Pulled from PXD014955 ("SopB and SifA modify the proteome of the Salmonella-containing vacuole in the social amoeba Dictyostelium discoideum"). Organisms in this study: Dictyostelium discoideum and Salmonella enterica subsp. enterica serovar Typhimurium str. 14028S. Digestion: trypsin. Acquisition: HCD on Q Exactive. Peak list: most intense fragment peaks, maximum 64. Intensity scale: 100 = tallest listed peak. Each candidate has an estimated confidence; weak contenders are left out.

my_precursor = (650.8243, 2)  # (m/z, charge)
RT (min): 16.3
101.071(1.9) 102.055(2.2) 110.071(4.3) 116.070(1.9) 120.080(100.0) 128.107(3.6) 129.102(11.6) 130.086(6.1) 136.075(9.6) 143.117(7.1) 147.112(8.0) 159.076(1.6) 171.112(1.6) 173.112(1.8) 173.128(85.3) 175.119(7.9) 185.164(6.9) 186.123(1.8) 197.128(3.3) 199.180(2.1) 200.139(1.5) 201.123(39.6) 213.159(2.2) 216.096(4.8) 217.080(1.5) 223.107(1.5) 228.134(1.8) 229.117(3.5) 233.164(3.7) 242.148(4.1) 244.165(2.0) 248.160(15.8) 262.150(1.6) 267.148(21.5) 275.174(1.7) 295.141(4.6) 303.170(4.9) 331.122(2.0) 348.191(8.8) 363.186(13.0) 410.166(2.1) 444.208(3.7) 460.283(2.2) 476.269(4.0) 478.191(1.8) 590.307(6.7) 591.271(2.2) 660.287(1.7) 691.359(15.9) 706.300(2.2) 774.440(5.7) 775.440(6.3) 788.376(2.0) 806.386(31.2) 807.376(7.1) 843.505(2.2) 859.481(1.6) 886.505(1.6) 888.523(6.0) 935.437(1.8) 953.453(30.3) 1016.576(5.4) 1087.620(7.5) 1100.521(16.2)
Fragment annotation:
- 120.080: imm(F)
- 129.102: y1-H2O
- 130.086: y1-NH3
- 147.112: y1
- 173.128: a2
- 200.139: internal NI-CO
- 201.123: b2
- 216.096: internal TN
- 217.080: internal DT
- 228.134: internal NI
- 229.117: internal ID
- 248.160: y2
- 267.148: internal FF-CO
- 295.141: internal FF
- 331.122: internal DTN
- 348.191: b3
- 363.186: y3
- 444.208: internal DTNI
- 476.269: y4
- 478.191: internal FDTN
- 590.307: y5
- 691.359: y6
- 788.376: y7-H2O
- 806.386: y7
- 935.437: y8-H2O
- 953.453: y8
- 1100.521: y9
Match: SLFFDTNIDTK
Conf.: very high, 99%
Chemical formula: C59H89N13O20; Mass error: -0.5 ppm; Bonds covered: 9 of 10; Organism: Dictyostelium discoideum; Neutral mass: 1299.634 Da; Order taken from the database: S1-L2